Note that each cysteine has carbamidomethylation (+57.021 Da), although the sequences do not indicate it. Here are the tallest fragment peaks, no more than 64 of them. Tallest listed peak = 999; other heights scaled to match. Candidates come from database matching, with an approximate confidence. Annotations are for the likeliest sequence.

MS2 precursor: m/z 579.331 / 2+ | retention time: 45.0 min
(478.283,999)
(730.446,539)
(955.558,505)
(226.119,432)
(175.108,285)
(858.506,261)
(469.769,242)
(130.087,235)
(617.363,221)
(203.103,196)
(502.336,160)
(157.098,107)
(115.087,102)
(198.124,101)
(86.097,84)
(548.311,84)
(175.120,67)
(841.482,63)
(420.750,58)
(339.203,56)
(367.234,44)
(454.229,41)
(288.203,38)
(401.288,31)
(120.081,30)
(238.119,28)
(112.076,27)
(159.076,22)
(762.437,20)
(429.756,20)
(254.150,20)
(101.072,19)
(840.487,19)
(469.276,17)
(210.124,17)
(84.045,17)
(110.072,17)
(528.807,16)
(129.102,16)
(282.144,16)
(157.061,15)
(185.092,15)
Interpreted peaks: 175.12 is y1; 288.20 is y2; 401.29 is y3; 502.34 is y4; 617.36 is y5; 730.45 is y6; 858.51 is y7; 429.76 is y7²⁺; 955.56 is y8; 478.28 is y8²⁺; 528.81 is y9²⁺; 203.10 is b2; 840.49 is y7-H2O; 841.48 is y7-NH3; 420.75 is y7-H2O²⁺; 469.28 is y8-H2O²⁺; 469.77 is y8-NH3²⁺; 185.09 is b2-H2O; 282.14 is b3-H2O; 175.11 is a2; 198.12 is internal PQ-CO; 226.12 is internal PQ; 339.20 is internal PQL; 454.23 is internal PQLD; 84.05 is Imm-Q-NH3; 86.10 is Imm-L/I; 101.07 is Imm-Q
Ranking:
1. TTPQLDTLLR | almost certain, 99%
Modifications: none
Elemental formula: C50H88N14O17
Calculated monoisotopic mass: 1156.6452 Da
Backbone bonds with an ion: 9 of 9
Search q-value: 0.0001
Protein's organism: Photorhabdus laumondii
Precursor neutral mass: 1156.647 Da
Order not fixed by the main ion series: none

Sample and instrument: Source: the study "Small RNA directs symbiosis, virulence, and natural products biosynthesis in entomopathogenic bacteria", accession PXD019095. The biological source of the sample is Photorhabdus laumondii. Proteins were proteolysed with trypsin. MS used: Q Exactive.